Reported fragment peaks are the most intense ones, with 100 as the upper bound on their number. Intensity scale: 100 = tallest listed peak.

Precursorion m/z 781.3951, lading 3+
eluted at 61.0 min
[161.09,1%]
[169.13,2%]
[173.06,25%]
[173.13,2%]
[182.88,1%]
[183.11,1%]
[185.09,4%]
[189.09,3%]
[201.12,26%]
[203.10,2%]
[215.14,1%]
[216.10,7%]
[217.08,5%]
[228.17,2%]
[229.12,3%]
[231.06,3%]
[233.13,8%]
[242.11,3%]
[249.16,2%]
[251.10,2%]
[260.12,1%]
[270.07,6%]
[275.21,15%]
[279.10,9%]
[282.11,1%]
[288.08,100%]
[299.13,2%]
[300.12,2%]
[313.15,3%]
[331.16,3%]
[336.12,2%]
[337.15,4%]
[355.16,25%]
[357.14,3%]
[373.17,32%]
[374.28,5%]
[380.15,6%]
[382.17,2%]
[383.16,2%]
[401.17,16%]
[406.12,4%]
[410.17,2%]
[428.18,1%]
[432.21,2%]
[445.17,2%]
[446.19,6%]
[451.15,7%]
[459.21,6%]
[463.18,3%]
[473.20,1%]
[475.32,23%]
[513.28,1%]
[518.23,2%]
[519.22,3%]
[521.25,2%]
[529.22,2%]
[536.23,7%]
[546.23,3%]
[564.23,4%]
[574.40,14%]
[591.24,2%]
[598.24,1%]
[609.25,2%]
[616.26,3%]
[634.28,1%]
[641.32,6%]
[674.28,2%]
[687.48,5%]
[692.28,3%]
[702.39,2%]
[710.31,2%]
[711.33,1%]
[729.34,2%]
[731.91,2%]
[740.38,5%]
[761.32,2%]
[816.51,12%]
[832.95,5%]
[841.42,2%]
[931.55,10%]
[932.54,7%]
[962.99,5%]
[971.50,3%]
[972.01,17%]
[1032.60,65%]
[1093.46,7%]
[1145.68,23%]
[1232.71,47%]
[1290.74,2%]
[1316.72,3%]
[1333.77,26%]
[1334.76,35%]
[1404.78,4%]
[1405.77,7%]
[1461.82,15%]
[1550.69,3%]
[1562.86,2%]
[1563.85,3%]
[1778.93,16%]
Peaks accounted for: 275.21 is y2, 374.28 is y3, 475.32 is y4, 574.40 is y5, 687.48 is y6, 816.51 is y7, 931.55 is y8, 1032.60 is y9, 1145.68 is y10, 1232.71 is y11, 1333.77 is y12, 1404.78 is y13, 1461.82 is y14, 1562.86 is y15, 1778.93 is y17, 971.50 is y18^2, 173.06 is b2, 288.08 is b3, 401.17 is b4, 564.23 is b5, 1316.72 is y12-NH3, 962.99 is y18-NH3^2, 270.07 is b3-H2O, 383.16 is b4-H2O, 546.23 is b5-H2O, 373.17 is a4, 536.23 is a5, 161.09 is int TS-CO, 173.13 is int SI-CO, 183.11 is int SI-H2O, 185.09 is int TT-H2O, 189.09 is int TS, 201.12 is int SI, 203.10 is int TT, 215.14 is int IT, 217.08 is int DT, 228.17 is int VK, 229.12 is int DI, 231.06 is int DD, 242.11 is int TTG-H2O, 251.10 is int YD-CO, 260.12 is int TTG, 279.10 is int YD, 331.16 is int TTGA, 380.15 is int YDT, 459.21 is int ITDE, 1334.76 is y12+i, 1563.85 is y15+i
Call: GDDIYDTTGATSITDEIVTVKK
Match confidence: 99%
Close rivals: none
Chemical formula: C100H164N24O40 | Matched intensity: 76% | Cleavages seen: 18 of 21 | Protein: Fumarylacetoacetase-like C-terminal domain-containing protein (SMACR_09574, A0A8S8ZB84) | Protein positions: 48-69 | Taxon: Sordaria macrospora | Order not shown by the fragments: G1-D2, D6-T7

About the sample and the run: Origin (species): Sordaria macrospora. Experimental condition: strain: R19027 (wild type); genotype: wild type; genome: PRJNA391581; material: mycelium; time: 7 days; medium: BMM liquid medium; method: trypsin digestion, pH 8. The enzyme used for digestion was trypsin.